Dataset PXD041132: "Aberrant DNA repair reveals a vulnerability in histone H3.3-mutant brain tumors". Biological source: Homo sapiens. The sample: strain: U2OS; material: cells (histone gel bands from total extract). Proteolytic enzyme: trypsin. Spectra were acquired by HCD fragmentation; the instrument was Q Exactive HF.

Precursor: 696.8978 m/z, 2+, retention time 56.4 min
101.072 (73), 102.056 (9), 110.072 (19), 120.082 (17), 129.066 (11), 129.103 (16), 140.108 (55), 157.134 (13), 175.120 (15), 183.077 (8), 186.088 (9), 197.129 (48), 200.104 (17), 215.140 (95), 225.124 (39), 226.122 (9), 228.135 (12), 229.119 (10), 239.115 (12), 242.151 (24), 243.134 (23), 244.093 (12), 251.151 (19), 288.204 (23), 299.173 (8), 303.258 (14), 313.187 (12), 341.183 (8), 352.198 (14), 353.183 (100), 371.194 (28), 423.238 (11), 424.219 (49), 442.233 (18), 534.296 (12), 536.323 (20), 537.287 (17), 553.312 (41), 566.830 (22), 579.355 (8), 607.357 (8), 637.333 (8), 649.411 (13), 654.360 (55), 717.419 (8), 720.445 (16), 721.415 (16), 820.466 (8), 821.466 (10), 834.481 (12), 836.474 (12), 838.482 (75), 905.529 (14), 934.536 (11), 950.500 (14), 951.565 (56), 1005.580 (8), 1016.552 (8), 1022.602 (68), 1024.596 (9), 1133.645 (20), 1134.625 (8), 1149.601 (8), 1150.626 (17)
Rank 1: ELQALK[Propionyl]THLGQV
Confidence in the match: probable
Close rivals: none in contention
Calculated mass: 1391.7773 Da
Precursor error: +2.7 ppm
Matched intensity: 68%
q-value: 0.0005
Protein: Serine dehydratase-like (SDSL, Q96GA7)
Position in protein: 318-329
Organism: Homo sapiens
Order taken from the database: E1-L2, H8-V12
Ions assigned:
101.072 73 Q immonium
102.056 9 a1
110.072 19 H immonium
120.082 17 ?
129.066 11 ?
129.103 16 ?
140.108 55 ?
157.134 13 ?
175.120 15 ?
183.077 8 ?
186.088 9 internal GQ
197.129 48 ?
200.104 17 internal QA
215.140 95 a2
225.124 39 b2-H2O
226.122 9 ?
228.135 12 y2-H2O
229.119 10 y2-NH3
239.115 12 internal TH
242.151 24 internal LQ
243.134 23 b2
244.093 12 ?
251.151 19 internal HL
288.204 23 ?
299.173 8 internal LGQ
303.258 14 ?
313.187 12 internal LQA
341.183 8 ?
352.198 14 internal THL
353.183 100 b3-H2O
371.194 28 b3
423.238 11 internal K[Propionyl]TH
424.219 49 b4-H2O
442.233 18 b4
534.296 12 ?
536.323 20 internal LK[Propionyl]TH
537.287 17 ?
553.312 41 y5
566.830 22 y10-H2O²⁺
579.355 8 ?
607.357 8 ?
637.333 8 y6-NH3
649.411 13 ?
654.360 55 y6
717.419 8 ?
720.445 16 ?
721.415 16 ?
820.466 8 y7-H2O
821.466 10 ?
834.481 12 ?
836.474 12 ?
838.482 75 y7
905.529 14 ?
934.536 11 y8-NH3
950.500 14 ?
951.565 56 y8
1005.580 8 y9-NH3
1016.552 8 ?
1022.602 68 y9
1024.596 9 ?
1133.645 20 y10-NH3
1134.625 8 ?
1149.601 8 ?
1150.626 17 ?